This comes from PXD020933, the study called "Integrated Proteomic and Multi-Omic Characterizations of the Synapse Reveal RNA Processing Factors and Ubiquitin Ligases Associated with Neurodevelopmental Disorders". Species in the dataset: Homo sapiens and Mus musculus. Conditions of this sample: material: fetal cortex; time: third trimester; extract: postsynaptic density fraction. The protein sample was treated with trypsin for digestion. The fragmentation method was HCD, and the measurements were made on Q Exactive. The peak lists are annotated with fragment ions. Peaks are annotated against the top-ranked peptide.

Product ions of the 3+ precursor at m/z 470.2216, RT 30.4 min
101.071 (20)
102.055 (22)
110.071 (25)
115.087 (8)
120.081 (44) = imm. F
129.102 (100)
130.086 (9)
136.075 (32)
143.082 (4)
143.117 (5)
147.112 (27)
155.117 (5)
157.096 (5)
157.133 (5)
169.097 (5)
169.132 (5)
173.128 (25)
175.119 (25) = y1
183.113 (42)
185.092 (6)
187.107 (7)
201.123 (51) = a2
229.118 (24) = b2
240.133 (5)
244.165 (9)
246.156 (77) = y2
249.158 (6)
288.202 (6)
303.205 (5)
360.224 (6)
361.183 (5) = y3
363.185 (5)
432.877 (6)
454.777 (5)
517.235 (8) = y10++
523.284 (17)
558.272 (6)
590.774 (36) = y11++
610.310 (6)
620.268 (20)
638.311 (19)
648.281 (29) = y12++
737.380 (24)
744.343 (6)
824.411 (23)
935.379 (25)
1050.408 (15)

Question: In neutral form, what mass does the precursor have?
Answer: 1407.643 Da, i.e. (m/z − 1.00728) × 3.

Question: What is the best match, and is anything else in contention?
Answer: IDFGDSARADDAR
Posterior probability: 99%
Runners-up: none in contention

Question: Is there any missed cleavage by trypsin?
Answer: missed=1; after R8.

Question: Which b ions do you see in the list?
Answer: b2.